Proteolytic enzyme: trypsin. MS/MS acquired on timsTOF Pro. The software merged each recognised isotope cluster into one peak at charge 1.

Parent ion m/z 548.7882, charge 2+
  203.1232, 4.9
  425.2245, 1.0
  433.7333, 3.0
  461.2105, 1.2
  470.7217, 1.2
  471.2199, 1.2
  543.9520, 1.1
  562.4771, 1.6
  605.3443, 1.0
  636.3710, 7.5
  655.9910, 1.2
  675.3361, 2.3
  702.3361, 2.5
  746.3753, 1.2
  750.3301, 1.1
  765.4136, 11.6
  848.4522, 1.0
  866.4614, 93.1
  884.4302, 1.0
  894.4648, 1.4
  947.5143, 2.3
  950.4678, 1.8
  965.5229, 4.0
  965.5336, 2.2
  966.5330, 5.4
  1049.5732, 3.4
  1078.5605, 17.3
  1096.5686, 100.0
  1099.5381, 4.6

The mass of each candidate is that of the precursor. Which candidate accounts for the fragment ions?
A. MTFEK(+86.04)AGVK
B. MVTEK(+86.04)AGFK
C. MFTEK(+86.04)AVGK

The answer is B, MVTEK(+86.04)AGFK.

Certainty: fairly confident
Annotated peaks:
203.1232	a2
425.2245	y7-17^2
433.7333	y7^2
461.2105	b4
636.3710	y5
675.3361	b5
746.3753	b6
765.4136	y6
848.4522	y7-18
866.4614	y7
947.5143	y8-18
950.4678	b8
965.5336	y8
1096.5686	p